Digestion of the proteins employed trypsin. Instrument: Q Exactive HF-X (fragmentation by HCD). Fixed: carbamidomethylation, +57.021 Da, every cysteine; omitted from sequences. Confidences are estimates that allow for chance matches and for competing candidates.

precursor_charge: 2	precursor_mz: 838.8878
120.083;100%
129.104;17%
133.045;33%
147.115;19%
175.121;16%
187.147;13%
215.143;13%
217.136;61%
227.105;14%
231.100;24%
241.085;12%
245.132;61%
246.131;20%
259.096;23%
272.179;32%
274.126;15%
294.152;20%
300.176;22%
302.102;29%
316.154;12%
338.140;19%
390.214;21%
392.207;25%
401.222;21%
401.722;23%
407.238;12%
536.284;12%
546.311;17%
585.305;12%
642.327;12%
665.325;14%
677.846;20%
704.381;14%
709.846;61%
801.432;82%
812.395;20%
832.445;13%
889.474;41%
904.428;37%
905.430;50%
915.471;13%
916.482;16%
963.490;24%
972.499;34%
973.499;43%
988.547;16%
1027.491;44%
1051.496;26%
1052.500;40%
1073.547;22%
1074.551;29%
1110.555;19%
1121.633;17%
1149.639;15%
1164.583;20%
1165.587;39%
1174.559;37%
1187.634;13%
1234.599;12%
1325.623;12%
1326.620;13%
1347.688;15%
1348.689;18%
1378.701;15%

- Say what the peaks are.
  120.083,imm F
129.104,y1-H2O
147.115,y1
231.100,a2
241.085,b2-H2O
259.096,b2
294.152,y2
338.140,b3-H2O
390.214,y3-NH3
407.238,y3
536.284,y4
665.325,y5
677.846,y11-CH4SO++
709.846,y11++
812.395,y6
963.490,y8-CH4SO
1027.491,y8
1110.555,y9-CH4SO
1174.559,y9

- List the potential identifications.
  EEPFFSQFEELM(+15.99)K (confident, 99%)

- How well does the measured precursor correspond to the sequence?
  The m/z calculates to 838.8793, so the error is +10.2 ppm.

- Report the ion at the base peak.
  That's imm F at m/z 120.083, in other words the immonium ion of phenylalanine.